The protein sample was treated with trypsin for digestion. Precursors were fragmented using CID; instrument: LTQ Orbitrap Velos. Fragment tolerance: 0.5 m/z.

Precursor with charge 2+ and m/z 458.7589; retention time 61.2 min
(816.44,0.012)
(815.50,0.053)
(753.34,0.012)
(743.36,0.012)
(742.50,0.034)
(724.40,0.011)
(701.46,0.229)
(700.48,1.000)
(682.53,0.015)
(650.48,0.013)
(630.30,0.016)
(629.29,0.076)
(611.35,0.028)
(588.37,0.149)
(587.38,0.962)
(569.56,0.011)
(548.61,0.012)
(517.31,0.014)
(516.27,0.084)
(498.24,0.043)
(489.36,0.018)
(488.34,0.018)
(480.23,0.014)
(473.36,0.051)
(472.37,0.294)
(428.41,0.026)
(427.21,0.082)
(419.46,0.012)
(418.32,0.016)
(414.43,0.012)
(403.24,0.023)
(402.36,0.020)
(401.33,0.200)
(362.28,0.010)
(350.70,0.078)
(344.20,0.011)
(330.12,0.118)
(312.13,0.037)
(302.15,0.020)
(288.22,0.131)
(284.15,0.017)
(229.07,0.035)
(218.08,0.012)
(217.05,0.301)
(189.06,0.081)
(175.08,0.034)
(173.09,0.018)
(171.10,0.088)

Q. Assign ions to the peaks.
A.
  175.08 y1
  189.06 a2
  217.05 b2
  288.22 y2
  302.15 a3
  312.13 b3-18
  330.12 b3
  350.70 y6(2+)
  401.33 y3
  402.36 y3 isotope
  427.21 b4-18
  472.37 y4
  473.36 y4 isotope
  498.24 b5-18
  516.27 b5
  517.31 b5 isotope
  587.38 y5
  588.37 y5 isotope
  611.35 b6-18
  629.29 b6
  630.30 b6 isotope
  700.48 y6
  701.46 y6 isotope
  742.50 b7
  743.36 b7 isotope
  815.50 y7
  816.44 y7 isotope

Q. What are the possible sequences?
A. TDIDAIIR
How sure: 0.90
Competing matches: none

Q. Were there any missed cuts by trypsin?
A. None present.